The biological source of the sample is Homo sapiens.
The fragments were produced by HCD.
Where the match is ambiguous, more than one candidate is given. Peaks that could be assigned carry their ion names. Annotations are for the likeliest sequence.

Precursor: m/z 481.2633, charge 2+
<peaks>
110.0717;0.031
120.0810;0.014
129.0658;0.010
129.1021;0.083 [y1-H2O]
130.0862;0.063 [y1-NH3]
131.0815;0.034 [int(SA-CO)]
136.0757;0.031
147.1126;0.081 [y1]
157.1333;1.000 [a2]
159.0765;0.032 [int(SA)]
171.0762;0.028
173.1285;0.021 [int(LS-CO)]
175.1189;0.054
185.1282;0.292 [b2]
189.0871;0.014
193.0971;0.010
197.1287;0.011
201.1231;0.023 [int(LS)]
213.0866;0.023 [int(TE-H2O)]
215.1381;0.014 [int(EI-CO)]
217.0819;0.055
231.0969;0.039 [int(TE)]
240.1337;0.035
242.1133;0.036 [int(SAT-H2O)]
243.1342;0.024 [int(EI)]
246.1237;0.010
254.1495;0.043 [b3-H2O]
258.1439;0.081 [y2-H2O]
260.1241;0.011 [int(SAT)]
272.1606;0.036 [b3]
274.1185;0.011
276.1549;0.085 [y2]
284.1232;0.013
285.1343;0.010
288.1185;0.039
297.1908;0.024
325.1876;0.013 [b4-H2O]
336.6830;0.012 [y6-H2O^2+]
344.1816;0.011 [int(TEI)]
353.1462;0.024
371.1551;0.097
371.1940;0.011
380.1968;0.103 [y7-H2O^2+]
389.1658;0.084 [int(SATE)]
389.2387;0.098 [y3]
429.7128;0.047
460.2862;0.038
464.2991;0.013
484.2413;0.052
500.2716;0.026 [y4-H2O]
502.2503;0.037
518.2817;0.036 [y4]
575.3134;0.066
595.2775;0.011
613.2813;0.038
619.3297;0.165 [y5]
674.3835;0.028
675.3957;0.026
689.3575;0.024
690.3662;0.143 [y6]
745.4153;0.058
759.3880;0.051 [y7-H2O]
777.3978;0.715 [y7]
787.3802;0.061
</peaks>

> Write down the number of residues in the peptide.
9 residues in total.

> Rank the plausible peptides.
#1 ALSATEIEK - 99%